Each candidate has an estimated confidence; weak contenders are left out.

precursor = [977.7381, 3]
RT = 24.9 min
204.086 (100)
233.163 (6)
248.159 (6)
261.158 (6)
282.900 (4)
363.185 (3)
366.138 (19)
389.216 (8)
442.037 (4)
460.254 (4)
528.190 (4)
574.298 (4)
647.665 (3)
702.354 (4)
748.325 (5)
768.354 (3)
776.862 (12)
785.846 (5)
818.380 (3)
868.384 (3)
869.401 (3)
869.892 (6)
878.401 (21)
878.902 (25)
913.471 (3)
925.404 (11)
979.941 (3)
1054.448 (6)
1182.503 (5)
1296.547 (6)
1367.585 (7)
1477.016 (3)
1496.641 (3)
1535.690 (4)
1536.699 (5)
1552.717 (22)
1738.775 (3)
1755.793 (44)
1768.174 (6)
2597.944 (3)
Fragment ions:
248.159	y(2)
363.185	y(3)
261.158	b(2)
389.216	b(3)
460.254	b(4)
574.298	b(5)
702.354	b(6)
233.163	a(2)
204.086	oxonium HexNAc
366.138	oxonium HexHexNAc
528.190	oxonium Hex2HexNAc
776.862	Y0²⁺
878.401	Y1²⁺
979.941	Y2²⁺
1552.717	Y0
1755.793	Y1
878.902	Y1²⁺ 13C
Ranking:
1. LFQANQEGSTN(HexNAc2Hex6)DTK	strong
Modifications: an N-glycan of composition HexNAc2Hex6 on N11 | Theoretical neutral mass: 2930.1922 Da | Precursor mass error: +0.1 ppm | Measured neutral mass: 2930.192 Da | Residues the ladder does not order: L1-F2, E7-N11, T13-K14

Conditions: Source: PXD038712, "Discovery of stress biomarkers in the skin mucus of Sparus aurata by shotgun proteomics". Sample species: Sparus aurata. The sample: material: skin mucus; treatment: hypoxia. Proteolytic enzyme: trypsin. Data acquired on Q Exactive.